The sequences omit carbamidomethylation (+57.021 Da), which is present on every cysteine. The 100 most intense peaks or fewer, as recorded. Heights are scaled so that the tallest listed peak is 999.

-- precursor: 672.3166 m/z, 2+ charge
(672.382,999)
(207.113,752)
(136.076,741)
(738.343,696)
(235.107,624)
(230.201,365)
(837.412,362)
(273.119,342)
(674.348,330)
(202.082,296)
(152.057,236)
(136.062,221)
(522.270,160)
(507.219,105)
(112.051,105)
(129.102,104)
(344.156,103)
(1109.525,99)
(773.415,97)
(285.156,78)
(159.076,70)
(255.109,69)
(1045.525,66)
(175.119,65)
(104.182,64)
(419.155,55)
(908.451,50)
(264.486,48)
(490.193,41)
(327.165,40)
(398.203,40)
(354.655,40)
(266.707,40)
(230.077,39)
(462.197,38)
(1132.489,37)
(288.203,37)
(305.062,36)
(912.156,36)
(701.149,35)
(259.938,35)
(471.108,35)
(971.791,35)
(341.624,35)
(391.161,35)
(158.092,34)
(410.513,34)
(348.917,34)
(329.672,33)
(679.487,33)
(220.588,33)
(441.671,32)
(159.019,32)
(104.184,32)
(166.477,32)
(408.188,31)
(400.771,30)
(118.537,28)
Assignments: a2+ 207.113, immonium Y 136.076, y6+ 738.343, b2+ 235.107, y7+ 837.412, int ASN 273.119, y6-CH4SO+ 674.348, int SN 202.082, y4+ 522.270, b5+ 507.219, int ASNA 344.156, y10+ 1109.525, y7-CH4SO+ 773.415, int NAV 285.156, int AS 159.076, int ASN-H2O 255.109, y10-CH4SO+ 1045.525, y1+ 175.119, b4-NH3+ 419.155, y8+ 908.451, b5-NH3+ 490.193, y2+ 288.203, y1-NH3+ 158.092
Assignment: YASNAVSESM[+15.9949]IR (99%)
Modifications: oxidation on M10; Error: -0.1 ppm; Bonds covered: 7 of 11; Observed mass: 1342.619 Da

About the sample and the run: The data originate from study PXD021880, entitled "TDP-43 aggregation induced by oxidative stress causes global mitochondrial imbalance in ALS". The sample originates from Mus musculus. Digestion: trypsin. For these measurements the instrument was Q Exactive HF. Fragment m/z values are singly charged equivalents where a charge could be assigned, and as recorded otherwise.